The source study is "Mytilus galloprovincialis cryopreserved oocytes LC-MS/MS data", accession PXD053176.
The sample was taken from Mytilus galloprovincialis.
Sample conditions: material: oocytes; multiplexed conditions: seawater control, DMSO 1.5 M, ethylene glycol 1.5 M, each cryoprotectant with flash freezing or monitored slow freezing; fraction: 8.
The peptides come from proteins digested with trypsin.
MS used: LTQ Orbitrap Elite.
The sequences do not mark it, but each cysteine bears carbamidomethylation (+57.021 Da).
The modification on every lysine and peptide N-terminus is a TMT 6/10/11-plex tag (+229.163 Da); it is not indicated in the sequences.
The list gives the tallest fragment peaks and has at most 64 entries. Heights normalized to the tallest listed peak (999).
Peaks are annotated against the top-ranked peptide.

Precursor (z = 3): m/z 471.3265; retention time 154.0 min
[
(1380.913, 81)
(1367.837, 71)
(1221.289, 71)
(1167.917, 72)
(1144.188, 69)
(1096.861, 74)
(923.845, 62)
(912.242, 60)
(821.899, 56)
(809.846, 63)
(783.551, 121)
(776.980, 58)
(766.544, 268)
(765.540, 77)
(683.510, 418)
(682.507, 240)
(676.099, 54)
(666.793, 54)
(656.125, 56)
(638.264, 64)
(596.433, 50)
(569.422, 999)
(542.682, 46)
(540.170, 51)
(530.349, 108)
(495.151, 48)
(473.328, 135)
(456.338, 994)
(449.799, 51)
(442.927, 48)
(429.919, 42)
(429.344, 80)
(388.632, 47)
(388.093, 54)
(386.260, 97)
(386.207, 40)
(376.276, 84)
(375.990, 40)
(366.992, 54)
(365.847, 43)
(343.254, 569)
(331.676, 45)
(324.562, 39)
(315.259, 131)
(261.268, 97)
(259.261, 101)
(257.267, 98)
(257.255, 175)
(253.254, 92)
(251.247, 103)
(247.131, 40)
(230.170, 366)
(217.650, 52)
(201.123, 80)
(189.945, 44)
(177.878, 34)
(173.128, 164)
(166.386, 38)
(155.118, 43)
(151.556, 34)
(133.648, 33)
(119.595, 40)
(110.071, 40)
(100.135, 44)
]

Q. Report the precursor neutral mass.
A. Taking the proton mass 1.00728 off the m/z and then multiplying by 3 gives 1410.958 Da.

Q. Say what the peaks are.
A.
- y1 +K, 376.276
- y2 +P, 473.328
- y3 +G, 530.349
- b1 +L, 343.254
- b2 +I, 456.338
- b3 +L, 569.422
- b4 +L, 682.507
- b5 +T, 783.551
- b5-H2O, 765.540
- a1, 315.259
- TV-CO internal, 173.128
- TV internal, 201.123
- intact tag, 230.170

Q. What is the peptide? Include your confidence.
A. LILLTVGPK
Chance of being right: 99%
Runners-up: none in contention

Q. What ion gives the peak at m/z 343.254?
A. The ion at m/z 343.254 is b1, corresponding to the first residue (L), charge 1+.

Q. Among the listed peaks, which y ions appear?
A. y1, y2 and y3.

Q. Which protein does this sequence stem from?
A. VWFD domain-containing protein (MGAL_10B075027, A0A8B6DL53), residues 509 to 517.

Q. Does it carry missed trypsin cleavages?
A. No missed cleavages.